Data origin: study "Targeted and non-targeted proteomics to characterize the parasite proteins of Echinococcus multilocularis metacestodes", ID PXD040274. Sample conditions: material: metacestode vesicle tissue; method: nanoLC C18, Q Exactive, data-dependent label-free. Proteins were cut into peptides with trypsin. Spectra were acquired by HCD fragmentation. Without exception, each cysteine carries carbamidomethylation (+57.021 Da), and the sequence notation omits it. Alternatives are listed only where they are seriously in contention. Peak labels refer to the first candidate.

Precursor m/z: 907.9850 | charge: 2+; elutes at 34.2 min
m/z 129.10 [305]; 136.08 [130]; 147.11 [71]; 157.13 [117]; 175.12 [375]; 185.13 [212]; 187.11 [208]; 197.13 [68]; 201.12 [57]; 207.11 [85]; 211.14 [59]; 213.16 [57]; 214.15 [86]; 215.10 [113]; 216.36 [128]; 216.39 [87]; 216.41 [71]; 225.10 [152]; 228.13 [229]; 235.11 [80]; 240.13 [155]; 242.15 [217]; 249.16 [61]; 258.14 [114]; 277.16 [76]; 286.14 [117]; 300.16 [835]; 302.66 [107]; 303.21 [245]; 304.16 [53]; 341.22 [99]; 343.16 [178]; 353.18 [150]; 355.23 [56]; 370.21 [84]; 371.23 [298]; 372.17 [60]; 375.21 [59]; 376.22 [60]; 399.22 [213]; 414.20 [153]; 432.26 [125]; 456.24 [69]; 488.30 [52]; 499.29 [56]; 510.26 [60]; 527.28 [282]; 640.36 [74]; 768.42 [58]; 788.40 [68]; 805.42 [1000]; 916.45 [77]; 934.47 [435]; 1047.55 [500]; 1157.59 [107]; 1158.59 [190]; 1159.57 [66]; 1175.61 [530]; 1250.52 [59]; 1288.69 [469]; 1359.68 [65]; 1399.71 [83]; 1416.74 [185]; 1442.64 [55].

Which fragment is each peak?
175.12 = y1 +R, 303.21 = y2 +K, 432.26 = y3 +E, 805.42 = y6 +PFE, 934.47 = y7 +E, 1047.55 = y8 +L, 1175.61 = y9 +Q, 1288.69 = y10 +L, 1416.74 = y11 +Q, 185.13 = b2 +IA, 300.16 = b3 +D, 399.22 = b4 +V, 527.28 = b5 +Q, 640.36 = b6 +L, 768.42 = b7 +Q, 788.40 = y6-NH3, 916.45 = y7-H2O, 1157.59 = y9-H2O, 1158.59 = y9-NH3, 510.26 = b5-NH3, 157.13 = a2, 371.23 = a4, 499.29 = a5, 187.11 = int DV-CO, 214.15 = int QL-CO, 215.10 = int DV, 228.13 = int VQ, 240.13 = int EK-H2O, 242.15 = int QL, 258.14 = int EK, 286.14 = int ADV, 341.22 = int VQL, 343.16 = int DVQ, 355.23 = int LQL, 370.21 = int QLQ, 414.20 = int ADVQ, 456.24 = int DVQL

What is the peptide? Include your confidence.
IADVQLQLEPFEEKR
P(correct): 99%

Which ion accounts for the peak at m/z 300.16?
Peak at m/z 300.16, assigned b3: the first 3 residues (IAD), charge 1+.